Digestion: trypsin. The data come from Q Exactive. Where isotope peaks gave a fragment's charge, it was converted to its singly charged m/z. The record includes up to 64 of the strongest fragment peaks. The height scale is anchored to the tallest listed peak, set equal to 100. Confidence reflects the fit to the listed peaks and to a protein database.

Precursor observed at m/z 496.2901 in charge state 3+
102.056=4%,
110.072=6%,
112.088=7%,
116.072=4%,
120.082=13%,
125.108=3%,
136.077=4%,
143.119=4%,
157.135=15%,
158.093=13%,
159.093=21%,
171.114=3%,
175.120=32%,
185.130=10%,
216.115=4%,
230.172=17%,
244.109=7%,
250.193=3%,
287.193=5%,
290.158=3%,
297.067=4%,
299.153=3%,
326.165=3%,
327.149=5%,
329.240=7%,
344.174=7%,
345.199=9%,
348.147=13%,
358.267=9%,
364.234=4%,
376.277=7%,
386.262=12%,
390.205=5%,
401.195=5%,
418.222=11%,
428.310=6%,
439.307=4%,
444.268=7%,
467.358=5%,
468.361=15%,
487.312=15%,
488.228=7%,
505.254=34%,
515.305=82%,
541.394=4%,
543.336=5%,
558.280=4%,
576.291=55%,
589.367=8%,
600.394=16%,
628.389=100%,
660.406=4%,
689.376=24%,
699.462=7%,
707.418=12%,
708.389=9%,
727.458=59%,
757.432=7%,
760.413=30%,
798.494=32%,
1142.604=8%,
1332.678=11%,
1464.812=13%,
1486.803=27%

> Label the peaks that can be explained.
102.056 → imm(E)
112.088 → imm(R-NH3)
143.119 → internal-VA-CO
157.135 → internal-AL-CO
158.093 → y1-NH3
159.093 → imm(W)
171.114 → internal-VA
175.120 → y1
185.130 → internal-AL
216.115 → internal-GW-CO
230.172 → tag ion
244.109 → internal-GW
287.193 → b1
344.174 → y2-NH3
358.267 → a2
386.262 → b2
401.195 → y3-NH3
418.222 → y3
487.312 → a3
488.228 → y4-NH3
505.254 → y4
515.305 → b3
558.280 → y5-H2O
576.291 → y5
600.394 → a4
628.389 → b4
689.376 → y6
699.462 → a5
727.458 → b5
760.413 → y7
798.494 → b6

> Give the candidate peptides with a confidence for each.
(+229.16)-GVELVALASGWR - high

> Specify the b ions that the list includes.
b1, b2, b3, b4, b5 and b6.